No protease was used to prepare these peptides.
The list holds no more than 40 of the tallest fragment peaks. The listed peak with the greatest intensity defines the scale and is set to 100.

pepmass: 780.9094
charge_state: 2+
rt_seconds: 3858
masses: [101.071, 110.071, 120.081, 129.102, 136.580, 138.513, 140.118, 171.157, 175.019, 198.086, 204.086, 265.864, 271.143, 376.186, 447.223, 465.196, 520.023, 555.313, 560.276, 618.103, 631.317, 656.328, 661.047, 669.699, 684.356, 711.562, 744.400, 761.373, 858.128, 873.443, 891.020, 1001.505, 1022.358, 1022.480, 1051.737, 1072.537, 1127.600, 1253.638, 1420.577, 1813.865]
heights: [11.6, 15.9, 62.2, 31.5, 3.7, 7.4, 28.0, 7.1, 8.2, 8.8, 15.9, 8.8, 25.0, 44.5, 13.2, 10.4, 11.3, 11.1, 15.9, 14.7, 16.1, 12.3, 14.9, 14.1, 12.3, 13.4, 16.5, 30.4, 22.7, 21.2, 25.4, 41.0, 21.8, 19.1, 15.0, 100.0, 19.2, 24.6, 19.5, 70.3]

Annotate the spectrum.
Imm-Q (101.07); Imm-F (120.08); b3+ (376.19); int(DFLA) (447.22); y5+ (560.28); y6+ (631.32); y7+ (744.40); y8+ (873.44); y9+ (1001.51); y10+ (1072.54)

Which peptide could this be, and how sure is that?
IDFLAQELARQEAG - 99%

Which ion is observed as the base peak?
Ion y10+ is the peak at m/z 1072.537: the last 10 residues (AQELARQEAG), charge 1+.

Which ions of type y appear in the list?
y5, y6, y7, y8, y9 and y10.